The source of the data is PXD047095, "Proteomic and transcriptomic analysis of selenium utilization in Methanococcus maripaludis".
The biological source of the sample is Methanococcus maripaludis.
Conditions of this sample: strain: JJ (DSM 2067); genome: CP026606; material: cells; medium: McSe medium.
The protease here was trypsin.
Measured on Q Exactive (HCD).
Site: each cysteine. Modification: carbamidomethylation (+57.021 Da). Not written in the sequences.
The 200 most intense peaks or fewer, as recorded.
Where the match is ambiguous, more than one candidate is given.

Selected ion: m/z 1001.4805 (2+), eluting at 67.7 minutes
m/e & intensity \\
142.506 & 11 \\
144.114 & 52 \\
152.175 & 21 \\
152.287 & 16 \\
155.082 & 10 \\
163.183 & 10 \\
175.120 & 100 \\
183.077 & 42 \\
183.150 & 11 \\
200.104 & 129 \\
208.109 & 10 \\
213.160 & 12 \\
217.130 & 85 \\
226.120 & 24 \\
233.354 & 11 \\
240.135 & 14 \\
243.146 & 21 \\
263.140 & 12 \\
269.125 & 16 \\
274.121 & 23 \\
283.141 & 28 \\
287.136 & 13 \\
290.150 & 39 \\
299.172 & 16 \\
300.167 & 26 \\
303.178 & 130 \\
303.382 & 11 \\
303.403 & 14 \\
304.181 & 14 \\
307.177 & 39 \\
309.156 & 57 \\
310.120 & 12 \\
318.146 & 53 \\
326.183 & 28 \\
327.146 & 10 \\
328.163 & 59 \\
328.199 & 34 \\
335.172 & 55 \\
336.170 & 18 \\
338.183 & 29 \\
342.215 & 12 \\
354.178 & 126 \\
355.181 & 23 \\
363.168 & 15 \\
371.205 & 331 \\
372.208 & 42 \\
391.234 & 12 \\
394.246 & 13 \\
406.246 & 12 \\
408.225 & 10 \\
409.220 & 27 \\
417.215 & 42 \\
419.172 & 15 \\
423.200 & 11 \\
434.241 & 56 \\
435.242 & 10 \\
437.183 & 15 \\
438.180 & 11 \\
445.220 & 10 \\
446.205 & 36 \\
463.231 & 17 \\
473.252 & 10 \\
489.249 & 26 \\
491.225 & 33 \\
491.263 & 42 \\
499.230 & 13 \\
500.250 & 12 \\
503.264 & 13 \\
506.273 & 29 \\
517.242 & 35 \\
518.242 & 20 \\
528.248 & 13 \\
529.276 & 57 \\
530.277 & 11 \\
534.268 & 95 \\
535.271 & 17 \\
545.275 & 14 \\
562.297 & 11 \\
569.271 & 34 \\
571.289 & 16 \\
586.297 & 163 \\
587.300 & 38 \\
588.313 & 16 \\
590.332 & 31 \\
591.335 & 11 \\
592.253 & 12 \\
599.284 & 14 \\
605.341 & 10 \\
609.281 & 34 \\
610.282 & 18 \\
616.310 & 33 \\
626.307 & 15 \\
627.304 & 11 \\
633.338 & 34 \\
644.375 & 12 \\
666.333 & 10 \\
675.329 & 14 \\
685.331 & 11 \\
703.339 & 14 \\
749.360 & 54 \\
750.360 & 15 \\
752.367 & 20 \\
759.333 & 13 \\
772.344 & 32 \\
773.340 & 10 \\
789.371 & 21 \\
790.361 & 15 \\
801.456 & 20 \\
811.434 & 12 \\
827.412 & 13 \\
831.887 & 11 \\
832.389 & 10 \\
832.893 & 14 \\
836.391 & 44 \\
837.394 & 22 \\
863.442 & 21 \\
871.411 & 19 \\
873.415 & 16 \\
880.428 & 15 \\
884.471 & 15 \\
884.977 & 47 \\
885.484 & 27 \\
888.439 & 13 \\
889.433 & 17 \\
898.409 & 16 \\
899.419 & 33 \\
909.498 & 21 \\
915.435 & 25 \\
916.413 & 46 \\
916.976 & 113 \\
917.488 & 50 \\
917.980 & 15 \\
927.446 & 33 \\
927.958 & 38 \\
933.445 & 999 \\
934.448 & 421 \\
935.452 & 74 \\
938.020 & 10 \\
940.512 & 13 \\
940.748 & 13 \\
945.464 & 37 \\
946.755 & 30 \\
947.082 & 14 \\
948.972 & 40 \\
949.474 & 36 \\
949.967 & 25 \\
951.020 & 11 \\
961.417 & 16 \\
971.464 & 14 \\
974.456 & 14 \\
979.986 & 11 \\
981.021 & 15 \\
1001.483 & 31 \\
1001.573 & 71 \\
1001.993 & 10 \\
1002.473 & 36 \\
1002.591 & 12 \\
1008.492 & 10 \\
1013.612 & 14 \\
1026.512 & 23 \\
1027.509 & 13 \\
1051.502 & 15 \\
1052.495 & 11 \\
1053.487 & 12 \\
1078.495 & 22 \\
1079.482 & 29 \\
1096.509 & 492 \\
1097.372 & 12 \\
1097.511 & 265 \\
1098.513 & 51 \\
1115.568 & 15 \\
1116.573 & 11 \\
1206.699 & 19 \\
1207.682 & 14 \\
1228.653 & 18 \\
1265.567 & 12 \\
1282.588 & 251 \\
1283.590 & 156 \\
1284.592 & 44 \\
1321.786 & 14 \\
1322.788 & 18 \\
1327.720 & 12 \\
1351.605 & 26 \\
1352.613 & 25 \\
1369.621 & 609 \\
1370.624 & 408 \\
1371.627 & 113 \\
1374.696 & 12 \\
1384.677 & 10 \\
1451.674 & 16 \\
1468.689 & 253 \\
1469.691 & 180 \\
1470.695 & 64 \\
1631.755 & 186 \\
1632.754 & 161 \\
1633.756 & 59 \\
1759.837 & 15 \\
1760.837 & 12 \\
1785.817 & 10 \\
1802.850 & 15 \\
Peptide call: AQK(+43.01)YVSWYPSYGPEQR, fairly confident
Formula: C92H128N24O27; Monoisotopic mass: 2000.9381 Da; Precursor mass error: +4.2 ppm; Cleavages seen: 13 of 15; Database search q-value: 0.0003; Measured neutral mass: 2000.946 Da
Peak assignments: 933.445 y8, 1369.621 y11, 1096.509 y9, 934.448 y8 M+1, 1370.624 y11 M+1, 371.205 b3, 1097.511 y9 M+1, 1468.689 y12, 1282.588 y10, 1631.755 y13, 1469.691 y12 M+1, 586.297 y5, 1632.754 y13 M+1, 1283.590 y10 M+1, 303.178 y2, 200.104 b2, 354.178 b3-17, 1371.627 y11 M+2, 175.120 y1, 534.268 b4, 935.452 y8 M+2, 1470.695 y12 M+2, 1633.756 y13 M+2, 529.276 y4, 434.241 internal-K(+43.01)YV, 335.172 internal-K(+43.01)Y, 749.360 y6, 318.146 internal-YGP, 1098.513 y9 M+2, 916.413 y8-17, 1284.592 y10 M+2, 836.391 y7, 183.077 b2-17, 372.208 b3 M+1, 307.177 internal-K(+43.01)Y-28, 587.300 y5 M+1, 517.242 b4-17, 633.338 b5, 569.271 y5-17, 616.310 b5-17, 1001.483 precursor^2, 1079.482 y9-17, 506.273 a4, 300.167 internal-QK(+43.01), 1351.605 y11-18, 915.435 y8-18, 1352.613 y11-18 M+1, 274.121 internal-SW, 355.181 b3-17 M+1, 1078.495 y9-18, 837.394 y7 M+1, 518.242 b4-17 M+1, 463.231 internal-QK(+43.01)Y, 535.271 b4 M+1, 1451.674 y12-17, 1051.502 b8-18, 1802.850 y14, 437.183 internal-SWY, 419.172 internal-SWY-18, 750.360 y6 M+1, 304.181 y2 M+1, 703.339 b6-17, 888.439 b7-18, 263.140 internal-YV, 1265.567 y10-17, 530.277 y4 M+1, 562.297 internal-QK(+43.01)YV, 1785.817 y14-17, 1001.993 precursor^2 M+1, 155.082 internal-GP, 435.242 internal-K(+43.01)YV M+1, 605.341 a5